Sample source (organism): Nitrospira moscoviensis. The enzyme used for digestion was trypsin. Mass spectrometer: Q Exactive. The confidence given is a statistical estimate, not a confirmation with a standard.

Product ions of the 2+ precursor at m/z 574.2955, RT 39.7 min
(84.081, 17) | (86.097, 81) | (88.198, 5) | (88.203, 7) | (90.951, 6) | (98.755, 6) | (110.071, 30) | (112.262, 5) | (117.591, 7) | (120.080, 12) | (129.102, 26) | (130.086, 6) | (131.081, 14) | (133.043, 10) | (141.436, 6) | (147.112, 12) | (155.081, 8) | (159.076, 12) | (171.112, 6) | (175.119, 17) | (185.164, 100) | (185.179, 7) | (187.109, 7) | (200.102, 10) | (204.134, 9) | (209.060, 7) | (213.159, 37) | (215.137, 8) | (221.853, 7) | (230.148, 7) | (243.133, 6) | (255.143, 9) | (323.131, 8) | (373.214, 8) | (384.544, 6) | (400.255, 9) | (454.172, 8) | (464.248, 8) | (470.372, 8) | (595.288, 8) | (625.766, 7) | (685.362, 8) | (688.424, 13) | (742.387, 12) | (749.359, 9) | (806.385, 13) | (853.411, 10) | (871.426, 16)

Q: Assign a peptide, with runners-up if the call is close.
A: VLEGPGMGLM(+15.99)K (confidence 0.90) / VLEGPGM(+15.99)GLMK (confidence 0.05)
The peaks do not settle the modification site.

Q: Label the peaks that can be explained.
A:
84.08: immonium K-NH3
86.10: immonium L/I
129.10: y1-H2O
130.09: y1-NH3
147.11: y1
155.08: internal-GP
171.11: internal-GL
185.16: a2
213.16: b2
215.14: internal-LE-CO
230.15: y2-CH4SO
243.13: internal-LE
400.26: y4-CH4SO
464.25: y4
595.29: y5
685.36: y7-CH4SO
742.39: y8-CH4SO
749.36: y7
806.39: y8
871.43: y9-CH4SO

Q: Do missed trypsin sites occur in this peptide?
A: The peptide contains none.

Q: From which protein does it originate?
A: ATP-citrate lyase, beta subunit (aclB, A0A0K2G827), residues 4 to 14.

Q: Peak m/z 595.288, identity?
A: Ion y5 is the peak at m/z 595.288: the last 5 residues (MGLMK), charge 1+.

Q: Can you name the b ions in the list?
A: b2.